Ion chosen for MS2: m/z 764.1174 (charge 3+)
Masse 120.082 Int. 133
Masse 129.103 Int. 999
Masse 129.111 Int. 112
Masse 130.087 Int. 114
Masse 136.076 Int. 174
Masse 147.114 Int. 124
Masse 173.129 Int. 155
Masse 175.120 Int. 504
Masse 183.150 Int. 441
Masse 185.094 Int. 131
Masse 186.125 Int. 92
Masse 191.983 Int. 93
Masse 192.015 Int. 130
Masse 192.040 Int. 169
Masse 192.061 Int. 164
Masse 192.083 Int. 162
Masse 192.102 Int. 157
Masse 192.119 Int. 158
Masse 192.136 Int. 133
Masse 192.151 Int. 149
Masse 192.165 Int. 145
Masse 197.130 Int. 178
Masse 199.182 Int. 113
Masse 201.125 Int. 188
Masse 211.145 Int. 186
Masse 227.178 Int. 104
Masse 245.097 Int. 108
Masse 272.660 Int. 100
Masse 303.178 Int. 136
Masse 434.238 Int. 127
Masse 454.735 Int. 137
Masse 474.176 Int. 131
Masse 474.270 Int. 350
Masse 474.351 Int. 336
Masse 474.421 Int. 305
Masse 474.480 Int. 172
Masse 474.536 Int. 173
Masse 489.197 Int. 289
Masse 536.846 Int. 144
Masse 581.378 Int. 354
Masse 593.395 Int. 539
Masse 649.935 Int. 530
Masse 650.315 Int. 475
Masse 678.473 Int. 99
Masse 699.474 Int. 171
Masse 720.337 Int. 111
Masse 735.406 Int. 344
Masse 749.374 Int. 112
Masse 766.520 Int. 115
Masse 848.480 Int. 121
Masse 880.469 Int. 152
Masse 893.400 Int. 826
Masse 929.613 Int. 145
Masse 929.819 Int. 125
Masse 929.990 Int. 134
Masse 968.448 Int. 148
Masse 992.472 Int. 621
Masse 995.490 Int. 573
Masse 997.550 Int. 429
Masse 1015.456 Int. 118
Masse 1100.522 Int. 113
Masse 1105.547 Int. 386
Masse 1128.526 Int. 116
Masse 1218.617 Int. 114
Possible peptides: {"KKKPPVSPPLLLVQDSETTGR": "probable, 90%"}
Modified residues: none
Molecular formula: C102H176N28O31
Monoisotopic mass: 2289.3056 Da
Precursor mass error: +10.8 ppm
Cleavages seen: 9 of 20
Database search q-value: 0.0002
Neutral mass: 2289.330 Da
Residues the ladder does not order: K3-V6, S7-L10, Q14-D15, S16-E17, T18-G20
Matched peaks:
* 129.103 = b2(2+)
* 175.120 = y1
* 434.238 = y4
* 536.846 = b10(2+)
* 593.395 = b11(2+)
* 649.935 = b12(2+)
* 650.315 = y6
* 678.473 = b6
* 699.474 = b13(2+)
* 893.400 = y8
* 992.472 = y9
* 1105.547 = y10

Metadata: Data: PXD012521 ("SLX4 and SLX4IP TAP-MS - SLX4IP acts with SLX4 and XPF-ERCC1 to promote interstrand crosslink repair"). Sample origin: Homo sapiens. Experimental condition: strain: HEK293T; material: cells; treatment: mitomycin C; dose: 100 ng/ml; time: 24 h; extract: tandem affinity purification (streptavidin and S-protein beads). The protease here was trypsin. The fragmentation method was HCD, and the measurements were made on Q Exactive.